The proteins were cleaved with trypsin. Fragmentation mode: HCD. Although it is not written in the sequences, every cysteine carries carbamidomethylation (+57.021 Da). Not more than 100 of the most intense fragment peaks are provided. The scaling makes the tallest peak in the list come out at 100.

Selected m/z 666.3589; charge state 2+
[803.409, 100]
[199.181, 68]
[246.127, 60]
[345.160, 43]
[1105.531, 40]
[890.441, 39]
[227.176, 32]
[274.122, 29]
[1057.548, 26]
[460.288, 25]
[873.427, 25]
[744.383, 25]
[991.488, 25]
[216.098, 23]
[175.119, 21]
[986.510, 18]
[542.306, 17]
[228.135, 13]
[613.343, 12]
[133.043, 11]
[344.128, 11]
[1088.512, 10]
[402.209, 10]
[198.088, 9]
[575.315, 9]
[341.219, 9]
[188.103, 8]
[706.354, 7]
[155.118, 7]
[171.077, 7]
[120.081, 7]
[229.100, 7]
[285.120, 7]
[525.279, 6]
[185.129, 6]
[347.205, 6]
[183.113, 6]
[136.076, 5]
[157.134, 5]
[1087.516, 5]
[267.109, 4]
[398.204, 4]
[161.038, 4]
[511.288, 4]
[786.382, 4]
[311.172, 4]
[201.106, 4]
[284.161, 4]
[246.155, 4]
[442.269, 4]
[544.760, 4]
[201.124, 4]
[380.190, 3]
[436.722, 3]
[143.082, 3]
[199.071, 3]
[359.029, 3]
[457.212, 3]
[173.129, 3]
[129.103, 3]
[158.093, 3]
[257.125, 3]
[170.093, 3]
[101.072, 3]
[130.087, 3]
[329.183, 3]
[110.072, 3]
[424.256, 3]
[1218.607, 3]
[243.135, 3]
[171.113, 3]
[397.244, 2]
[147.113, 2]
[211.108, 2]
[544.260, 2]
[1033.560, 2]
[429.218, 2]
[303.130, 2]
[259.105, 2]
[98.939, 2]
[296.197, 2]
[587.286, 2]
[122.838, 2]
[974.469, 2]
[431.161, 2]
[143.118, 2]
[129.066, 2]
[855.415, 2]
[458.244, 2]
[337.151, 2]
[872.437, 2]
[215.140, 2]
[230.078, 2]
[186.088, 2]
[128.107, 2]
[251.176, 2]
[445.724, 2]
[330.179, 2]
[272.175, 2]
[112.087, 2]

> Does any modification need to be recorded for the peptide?
No reportable modification.

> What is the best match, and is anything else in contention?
{"LLNTSPMDITAR": 0.90}

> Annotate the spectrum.
112.087 [immonium R-NH3], 158.093 [y1-NH3], 175.119 [y1], 188.103 [NT-CO internal], 198.088 [NT-H2O internal], 199.181 [a2], 201.106 [PM-CO internal], 215.140 [IT internal], 216.098 [NT internal], 227.176 [b2], 228.135 [LN internal], 229.100 [PM internal], 246.155 [y2], 285.120 [NTS-H2O internal], 303.130 [NTS internal], 311.172 [LNT-H2O internal], 329.183 [LNT internal], 330.179 [y3-NH3], 341.219 [b3], 344.128 [PMD internal], 347.205 [y3], 402.209 [y7++], 424.256 [b4-H2O], 431.161 [SPMD internal], 436.722 [y8-H2O++], 442.269 [b4], 445.724 [y8++], 457.212 [PMDI internal], 460.288 [y4], 511.288 [b5-H2O], 544.260 [y10-H2O++], 544.760 [y10-NH3++], 575.315 [y5], 706.354 [y6], 786.382 [y7-NH3], 803.409 [y7], 872.437 [y8-H2O], 890.441 [y8], 974.469 [y9-NH3], 991.488 [y9], 1087.516 [y10-H2O], 1088.512 [y10-NH3], 1105.531 [y10], 1218.607 [y11]
Probably co-isolated: CLALEMAPNGVR (2+, m/z 665.84): 274.122 [b2], 345.160 [b3], 458.244 [b4], 542.306 [y5], 587.286 [b5], 613.343 [y6], 744.383 [y7], 873.427 [y8], 986.510 [y9], 1057.548 [y10]